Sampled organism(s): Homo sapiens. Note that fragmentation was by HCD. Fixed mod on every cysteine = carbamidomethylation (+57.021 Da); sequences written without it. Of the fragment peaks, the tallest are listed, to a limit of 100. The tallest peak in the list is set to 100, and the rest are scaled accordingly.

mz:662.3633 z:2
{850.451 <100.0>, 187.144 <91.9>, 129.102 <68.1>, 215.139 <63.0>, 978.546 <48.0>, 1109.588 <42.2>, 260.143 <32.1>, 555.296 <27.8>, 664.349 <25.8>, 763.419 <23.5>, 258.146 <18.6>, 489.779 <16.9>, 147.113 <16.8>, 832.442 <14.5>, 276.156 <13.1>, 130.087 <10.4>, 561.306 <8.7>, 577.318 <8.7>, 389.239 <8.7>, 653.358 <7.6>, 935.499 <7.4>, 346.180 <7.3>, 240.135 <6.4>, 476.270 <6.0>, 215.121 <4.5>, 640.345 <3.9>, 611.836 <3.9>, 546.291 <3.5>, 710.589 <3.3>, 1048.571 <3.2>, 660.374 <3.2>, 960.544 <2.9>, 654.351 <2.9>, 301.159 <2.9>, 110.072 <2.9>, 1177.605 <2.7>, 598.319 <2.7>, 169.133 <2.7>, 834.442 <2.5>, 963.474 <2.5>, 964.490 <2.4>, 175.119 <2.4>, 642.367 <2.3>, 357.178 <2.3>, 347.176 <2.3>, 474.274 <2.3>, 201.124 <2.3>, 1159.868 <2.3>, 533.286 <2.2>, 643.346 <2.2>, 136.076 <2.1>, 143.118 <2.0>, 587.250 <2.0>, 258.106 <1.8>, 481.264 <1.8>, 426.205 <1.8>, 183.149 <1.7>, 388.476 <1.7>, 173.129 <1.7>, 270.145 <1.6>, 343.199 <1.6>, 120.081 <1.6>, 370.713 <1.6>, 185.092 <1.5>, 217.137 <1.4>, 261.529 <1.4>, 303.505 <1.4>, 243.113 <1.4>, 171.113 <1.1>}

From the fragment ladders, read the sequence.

The precursor at m/z 662.3633, charge 2+, has a neutral mass of 1322.712 Da.

The y ladder begins at 19.018 (water plus a proton) and is read from the C-terminus:
y1 147.113: +128.095 = K
y2 276.156: +129.043 = E
y3 389.239: +113.083 = L/I
y4 476.270: +87.031 = S
y5 577.318: +101.048 = T
y6 664.349: +87.031 = S
y7 763.419: +99.070 = V
y8 850.451: +87.032 = S
y9 978.546: +128.095 = K
y10 1109.588: +131.042 = M
Whole peptide (MH+) minus the last y ion: 214.13 = a gap that could be L/I + T

We read the b series from the N-terminus, starting from a proton (1.007):
b2 215.139: +214.132 = a gap that could be L/I + T
b3 346.180: +131.041 = M
b4 474.274: +128.094 = K
b5 561.306: +87.032 = S
b6 660.374: +99.068 = V
b ion 1048.571: +388.197 = an unread stretch
b ion 1177.605: +129.034 = E
Gap between the last b ion and the whole peptide (MH+, less water): 128.10 = K

Result: [214.132]MKSVSTSLEK, incomplete where a mass is shown. L is written for L/I.

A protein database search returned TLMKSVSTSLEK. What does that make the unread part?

Gap 214.132 -> TL (214.132)
The whole peptide comes to 1322.712 Da, against 1322.712 measured.

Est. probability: 99%
Explained peaks:
- y8, 850.45
- a2, 187.14
- y1-H2O, 129.10
- b2, 215.14
- y9, 978.55
- y10, 1109.59
- int(MK), 260.14
- y10(2+), 555.30
- y6, 664.35
- y7, 763.42
- y2-H2O, 258.15
- y9(2+), 489.78
- y1, 147.11
- y8-H2O, 832.44
- y2, 276.16
- y1-NH3, 130.09
- b5, 561.31
- y5, 577.32
- y3, 389.24
- precursor-H2O(2+), 653.36
- b3, 346.18
- y4, 476.27
- y11(2+), 611.84
- y10-H2O(2+), 546.29
- b10, 1048.57
- b6, 660.37
- y9-H2O, 960.54
- b11, 1177.61
- b6-H2O, 642.37
- int(MKS), 347.18
- b4, 474.27
- int(SL), 201.12
- b6-NH3, 643.35
- y9-NH3(2+), 481.26
- int(SL-CO), 173.13